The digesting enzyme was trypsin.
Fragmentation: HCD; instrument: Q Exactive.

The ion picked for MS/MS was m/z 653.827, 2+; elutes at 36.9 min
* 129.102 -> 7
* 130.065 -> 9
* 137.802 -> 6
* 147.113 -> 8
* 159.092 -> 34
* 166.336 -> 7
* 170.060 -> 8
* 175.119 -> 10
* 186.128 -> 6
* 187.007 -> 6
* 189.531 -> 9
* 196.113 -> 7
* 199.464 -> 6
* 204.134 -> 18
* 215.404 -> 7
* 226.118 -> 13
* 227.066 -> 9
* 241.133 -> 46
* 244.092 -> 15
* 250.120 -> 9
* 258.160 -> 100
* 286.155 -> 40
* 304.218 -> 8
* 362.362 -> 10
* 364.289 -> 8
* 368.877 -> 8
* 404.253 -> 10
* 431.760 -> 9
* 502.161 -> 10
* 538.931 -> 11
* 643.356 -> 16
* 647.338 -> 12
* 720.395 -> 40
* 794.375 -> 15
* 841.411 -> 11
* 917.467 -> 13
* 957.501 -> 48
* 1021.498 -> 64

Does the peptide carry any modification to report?
Yes. To report: oxidation on M5.

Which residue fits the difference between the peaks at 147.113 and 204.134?
The gap amounts to 57.021; the matching residue is glycine (G) at residue mass 57.021.

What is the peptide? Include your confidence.
  WVVQM[Oxidation]NETVGK - 99%

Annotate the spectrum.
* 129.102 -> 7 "y1-H2O"
* 130.065 -> 9 "?"
* 137.802 -> 6 "?"
* 147.113 -> 8 "y1"
* 159.092 -> 34 "Imm-W"
* 166.336 -> 7 "?"
* 170.060 -> 8 "?"
* 175.119 -> 10 "?"
* 186.128 -> 6 "?"
* 187.007 -> 6 "?"
* 189.531 -> 9 "?"
* 196.113 -> 7 "?"
* 199.464 -> 6 "?"
* 204.134 -> 18 "y2"
* 215.404 -> 7 "?"
* 226.118 -> 13 "?"
* 227.066 -> 9 "?"
* 241.133 -> 46 "?"
* 244.092 -> 15 "internal NE"
* 250.120 -> 9 "?"
* 258.160 -> 100 "a2"
* 286.155 -> 40 "b2"
* 304.218 -> 8 "?"
* 362.362 -> 10 "?"
* 364.289 -> 8 "?"
* 368.877 -> 8 "?"
* 404.253 -> 10 "y4"
* 431.760 -> 9 "?"
* 502.161 -> 10 "?"
* 538.931 -> 11 "?"
* 643.356 -> 16 "?"
* 647.338 -> 12 "y6"
* 720.395 -> 40 "?"
* 794.375 -> 15 "y7"
* 841.411 -> 11 "?"
* 917.467 -> 13 "?"
* 957.501 -> 48 "y9-CH4SO"
* 1021.498 -> 64 "y9"

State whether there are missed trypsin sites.
There are none.

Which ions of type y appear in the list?
y1, y2, y4, y6, y7 and y9.